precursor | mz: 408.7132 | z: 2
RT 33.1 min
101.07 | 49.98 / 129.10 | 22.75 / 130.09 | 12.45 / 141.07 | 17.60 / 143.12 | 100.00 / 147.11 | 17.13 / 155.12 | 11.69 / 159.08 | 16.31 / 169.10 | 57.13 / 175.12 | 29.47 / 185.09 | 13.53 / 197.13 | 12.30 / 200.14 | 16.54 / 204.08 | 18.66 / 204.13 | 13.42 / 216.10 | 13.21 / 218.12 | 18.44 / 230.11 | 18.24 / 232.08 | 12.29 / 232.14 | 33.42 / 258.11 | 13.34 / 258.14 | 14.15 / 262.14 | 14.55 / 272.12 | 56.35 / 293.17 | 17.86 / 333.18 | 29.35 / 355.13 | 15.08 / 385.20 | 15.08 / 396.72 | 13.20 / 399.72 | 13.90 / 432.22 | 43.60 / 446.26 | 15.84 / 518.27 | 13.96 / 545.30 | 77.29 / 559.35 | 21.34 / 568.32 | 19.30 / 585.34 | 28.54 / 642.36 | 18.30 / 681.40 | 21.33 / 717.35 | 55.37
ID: VD[+57.0215]IAEGR
Match probability: 85%
Other contenders: anything else - 15%
Molecular formula: C33H57N11O13
Precursor mass error: -2.3 ppm
Explained intensity: 29%
Species: Homo sapiens
Observed mass: 815.412 Da
Interpreted peaks: y1 = 175.12, y2 = 232.14, b2 = 272.12, y4 = 432.22, y5 = 545.30, y6 = 717.35

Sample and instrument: The sample was sourced from Homo sapiens. Sample conditions: material: CD4+ T helper cells (TH0 culture); treatment: UV crosslinking; extract: oligo-dT RNA interactome capture eluate, RNase treated. enzyme=trypsin. Measured on Q Exactive HF (HCD).